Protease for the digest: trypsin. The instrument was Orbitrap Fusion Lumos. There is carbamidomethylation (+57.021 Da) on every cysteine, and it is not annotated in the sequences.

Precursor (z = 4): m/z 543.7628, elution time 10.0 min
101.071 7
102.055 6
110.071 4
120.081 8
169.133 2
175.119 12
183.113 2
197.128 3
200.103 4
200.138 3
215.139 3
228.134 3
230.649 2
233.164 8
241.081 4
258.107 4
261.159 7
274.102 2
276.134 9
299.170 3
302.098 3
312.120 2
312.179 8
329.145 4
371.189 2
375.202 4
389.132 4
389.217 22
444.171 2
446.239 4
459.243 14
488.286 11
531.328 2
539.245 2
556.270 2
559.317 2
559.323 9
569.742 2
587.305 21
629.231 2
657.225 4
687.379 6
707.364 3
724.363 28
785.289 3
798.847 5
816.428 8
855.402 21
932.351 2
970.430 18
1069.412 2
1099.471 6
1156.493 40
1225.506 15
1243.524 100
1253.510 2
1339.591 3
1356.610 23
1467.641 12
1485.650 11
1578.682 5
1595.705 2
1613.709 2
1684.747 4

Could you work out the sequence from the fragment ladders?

Taking the precursor at m/z 543.7628 with its charge of 4+, we get a neutral mass of 2171.022 Da.

The y series is read from the C-terminus and starts from water plus a proton (19.018):
y1 175.119: +156.101 = R
y2 312.179: +137.060 = H
y3 459.243: +147.064 = F
y4 587.305: +128.062 = Q
y5 724.363: +137.058 = H
y6 855.402: +131.039 = M
y7 970.430: +115.028 = D
y8 1099.471: +129.041 = E
y9 1156.493: +57.022 = G
y10 1243.524: +87.031 = S
y11 1356.610: +113.086 = L/I
y12 1485.650: +129.040 = E
y13 1613.709: +128.059 = Q
y14 1684.747: +71.038 = A
Last y -> MH+ (whole peptide): 487.28 = unidentified residues

b series, N-terminal end first, starting from the mass of a proton (1.007):
b2 261.159: +260.152 = a gap that fits F + L/I (order open)
b3 389.217: +128.058 = Q
b4 488.286: +99.069 = V
b5 559.323: +71.037 = A
b6 687.379: +128.056 = Q
b7 816.428: +129.049 = E

What the steps support is [260.152 Da]QVAQELSGEDMHQFHR; they leave the rest open. L = Leu or Ile.

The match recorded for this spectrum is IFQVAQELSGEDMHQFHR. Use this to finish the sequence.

260.152 = IF (calculated 260.152)
Calculated mass 2171.022 Da; observed 2171.022 Da.

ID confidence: high
Interpreted peaks:
  175.12 y1
  312.18 y2
  459.24 y3
  587.31 y4
  724.36 y5
  855.40 y6
  970.43 y7
  1099.47 y8
  1156.49 y9
  1243.52 y10
  1356.61 y11
  1485.65 y12
  1613.71 y13
  1684.75 y14
  261.16 b2
  389.22 b3
  488.29 b4
  559.32 b5
  687.38 b6
  816.43 b7
  569.74 y9-18(2+)
  1225.51 y10-18
  1339.59 y11-17
  1467.64 y12-18
  1595.71 y13-18
  798.85 y13-17(2+)
  233.16 a2
  531.33 a5
  200.10 int(AQ)
  200.14 int(QV-28)
  228.13 int(QV)
  258.11 int(QE)
  274.10 int(SGE)
  276.13 int(FQ)
  299.17 int(QVA)
  302.10 int(GED)
  329.15 int(AQE)
  371.19 int(QEL)
  375.20 int(FQV)
  389.13 int(SGED)
  446.24 int(FQVA)
  101.07 immonium Q
  102.06 immonium E
  110.07 immonium H
  120.08 immonium F